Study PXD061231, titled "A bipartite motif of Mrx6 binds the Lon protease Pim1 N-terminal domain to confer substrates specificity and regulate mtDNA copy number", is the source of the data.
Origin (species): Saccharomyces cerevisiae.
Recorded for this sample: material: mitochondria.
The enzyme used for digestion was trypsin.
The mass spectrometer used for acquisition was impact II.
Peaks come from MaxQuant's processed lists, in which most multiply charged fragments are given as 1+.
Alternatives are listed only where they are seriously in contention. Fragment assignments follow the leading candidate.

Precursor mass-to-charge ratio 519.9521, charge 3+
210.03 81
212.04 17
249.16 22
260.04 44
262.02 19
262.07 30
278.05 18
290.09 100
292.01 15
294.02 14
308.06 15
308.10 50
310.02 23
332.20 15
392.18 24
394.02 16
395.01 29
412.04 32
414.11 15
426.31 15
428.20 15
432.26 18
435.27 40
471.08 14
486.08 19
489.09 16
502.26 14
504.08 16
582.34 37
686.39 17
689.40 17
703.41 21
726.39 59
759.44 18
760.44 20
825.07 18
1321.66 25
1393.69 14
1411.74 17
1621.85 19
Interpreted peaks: y3+ (435.27); y4+ (582.34); y6+ (726.39); b4+ (426.31); b6+ (703.41); y12-H2O+ (1411.74); b6-NH3+ (686.39)
Best candidate: KLIAYNEGSFFIR [very likely, 90%]
Modified residues: none
Error: -0.4 ppm
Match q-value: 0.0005
From protein: Peroxisomal hydratase-dehydrogenase-epimerase (FOX2, Q02207)
Organism: Saccharomyces cerevisiae
Stretches of unproven order: K1-A4, Y5-N6, G8-S9, F11-R13